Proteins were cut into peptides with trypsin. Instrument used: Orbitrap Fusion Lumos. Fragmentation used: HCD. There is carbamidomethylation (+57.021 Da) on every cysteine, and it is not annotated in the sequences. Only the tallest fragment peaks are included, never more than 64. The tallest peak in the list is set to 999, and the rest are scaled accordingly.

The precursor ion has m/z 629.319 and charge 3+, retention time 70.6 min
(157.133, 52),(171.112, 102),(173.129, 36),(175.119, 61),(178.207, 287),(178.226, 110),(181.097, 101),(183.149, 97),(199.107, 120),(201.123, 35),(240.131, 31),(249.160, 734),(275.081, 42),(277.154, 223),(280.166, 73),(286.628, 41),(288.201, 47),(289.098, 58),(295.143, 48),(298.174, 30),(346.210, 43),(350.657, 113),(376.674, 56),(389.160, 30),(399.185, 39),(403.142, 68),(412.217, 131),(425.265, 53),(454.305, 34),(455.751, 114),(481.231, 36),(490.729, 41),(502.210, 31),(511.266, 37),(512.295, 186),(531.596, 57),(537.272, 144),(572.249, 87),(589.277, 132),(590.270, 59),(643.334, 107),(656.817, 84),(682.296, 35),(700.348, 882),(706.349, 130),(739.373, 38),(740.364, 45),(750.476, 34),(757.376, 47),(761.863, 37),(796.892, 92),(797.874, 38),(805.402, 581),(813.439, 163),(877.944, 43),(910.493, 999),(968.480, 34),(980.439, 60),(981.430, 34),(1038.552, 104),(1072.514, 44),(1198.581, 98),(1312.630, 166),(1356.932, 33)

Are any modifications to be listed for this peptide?
None.

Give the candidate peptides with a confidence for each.
1. IYPTVNCQPLGMSHLR - 99%

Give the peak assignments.
mz,ion
171.11,int. LG
173.13,int. TV-CO
175.12,y1
181.10,int. PT-H2O
199.11,int. PT
201.12,int. TV
249.16,a2
275.08,int. NC
277.15,b2
280.17,int. PTV-H2O
288.20,y2
289.10,int. CQ
298.17,int. PTV
346.21,a3
403.14,int. NCQ
412.22,int. PTVN
425.27,y3
455.75,y8++
502.21,int. VNCQ
511.27,y9-NH3++
512.30,y4
537.27,y14+++
572.25,int. PTVNC
643.33,y5
656.82,y11++
706.35,y12++
796.89,y14-NH3++
805.40,y14++
813.44,y7
910.49,y8
1038.55,y9
1198.58,y10
1312.63,y11